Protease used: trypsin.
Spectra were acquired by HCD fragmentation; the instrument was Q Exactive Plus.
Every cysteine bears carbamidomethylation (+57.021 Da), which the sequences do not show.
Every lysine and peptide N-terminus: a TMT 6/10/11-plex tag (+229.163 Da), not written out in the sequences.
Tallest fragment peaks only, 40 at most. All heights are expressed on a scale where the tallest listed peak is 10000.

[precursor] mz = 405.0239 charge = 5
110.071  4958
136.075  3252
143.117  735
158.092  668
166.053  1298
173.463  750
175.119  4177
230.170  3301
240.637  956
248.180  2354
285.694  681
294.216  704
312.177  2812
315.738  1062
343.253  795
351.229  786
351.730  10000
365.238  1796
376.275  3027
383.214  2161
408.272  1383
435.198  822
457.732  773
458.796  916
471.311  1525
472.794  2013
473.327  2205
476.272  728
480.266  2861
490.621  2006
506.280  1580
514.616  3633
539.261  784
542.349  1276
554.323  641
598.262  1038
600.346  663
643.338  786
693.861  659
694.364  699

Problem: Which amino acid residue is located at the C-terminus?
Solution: Arginine, symbol R.

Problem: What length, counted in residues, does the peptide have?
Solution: 12 amino acid residues.

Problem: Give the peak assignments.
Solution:
110.071 → H immonium
136.075 → Y immonium
158.092 → y1-NH3
175.119 → y1
230.170 → whole tag
240.637 → y4++
294.216 → b1++
312.177 → y2
351.730 → b2++
383.214 → y3
408.272 → b3++
435.198 → int YRD
457.732 → y7++
472.794 → b4++
476.272 → b7+++
480.266 → y4
514.616 → b8+++
539.261 → y8++
554.323 → b5++
598.262 → int YYRD

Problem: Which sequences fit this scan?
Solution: KDIEYYRDPAHR
Estimated confidence: firm, 99%

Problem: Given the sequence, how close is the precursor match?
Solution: Expected m/z 405.0252; deviation -3.2 ppm.